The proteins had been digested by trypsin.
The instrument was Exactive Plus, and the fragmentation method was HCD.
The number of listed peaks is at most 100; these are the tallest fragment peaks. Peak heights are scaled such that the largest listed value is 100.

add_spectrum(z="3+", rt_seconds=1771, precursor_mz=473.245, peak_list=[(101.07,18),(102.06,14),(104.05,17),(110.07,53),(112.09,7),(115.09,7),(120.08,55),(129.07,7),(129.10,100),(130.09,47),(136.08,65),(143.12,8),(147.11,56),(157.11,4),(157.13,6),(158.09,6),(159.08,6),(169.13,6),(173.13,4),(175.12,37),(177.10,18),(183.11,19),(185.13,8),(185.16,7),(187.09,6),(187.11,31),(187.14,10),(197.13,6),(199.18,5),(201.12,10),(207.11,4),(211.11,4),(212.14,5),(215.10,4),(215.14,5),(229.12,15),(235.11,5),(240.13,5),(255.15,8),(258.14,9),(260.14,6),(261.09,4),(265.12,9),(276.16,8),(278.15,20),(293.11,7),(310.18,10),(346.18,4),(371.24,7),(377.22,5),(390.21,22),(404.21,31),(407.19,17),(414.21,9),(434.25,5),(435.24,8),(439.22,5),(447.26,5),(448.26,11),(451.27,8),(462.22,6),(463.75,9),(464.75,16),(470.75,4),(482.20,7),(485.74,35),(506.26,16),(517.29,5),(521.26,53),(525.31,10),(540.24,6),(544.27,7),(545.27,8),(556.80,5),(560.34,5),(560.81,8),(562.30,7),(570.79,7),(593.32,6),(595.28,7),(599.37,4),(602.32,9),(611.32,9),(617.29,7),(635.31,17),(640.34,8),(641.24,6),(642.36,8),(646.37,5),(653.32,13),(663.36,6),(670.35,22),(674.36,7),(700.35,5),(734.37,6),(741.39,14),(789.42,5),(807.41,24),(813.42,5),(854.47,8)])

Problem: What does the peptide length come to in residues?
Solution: A total of 12 residues.

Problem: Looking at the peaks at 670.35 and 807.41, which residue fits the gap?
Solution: Observed difference: 137.06. Matching residue: histidine (H). Residue mass: 137.06.

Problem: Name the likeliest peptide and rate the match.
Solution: DVIRGEHYAVMK (99%)

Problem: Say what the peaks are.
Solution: 147.11 y1; 278.15 y2; 377.22 y3; 448.26 y4; 611.32 y5; 602.32 y10 2+; 215.10 b2; 670.35 b6; 807.41 b7; 404.21 b7 2+; 485.74 b8 2+; 521.26 b9 2+; 570.79 b10 2+; 129.10 y1-H2O; 130.09 y1-NH3; 260.14 y2-H2O; 593.32 y10-H2O 2+; 310.18 b3-H2O; 653.32 b6-NH3; 187.11 a2; 642.36 a6; 102.06 E immonium; 104.05 M immonium; 110.07 H immonium; 112.09 R-NH3 immonium; 136.08 Y immonium
Probably co-isolated: KTGFQITDHQLK, charge 3, m/z 472.59; its peaks: 525.31 y4; 562.30 b5; 640.34 y5; 741.39 y6; 854.47 y7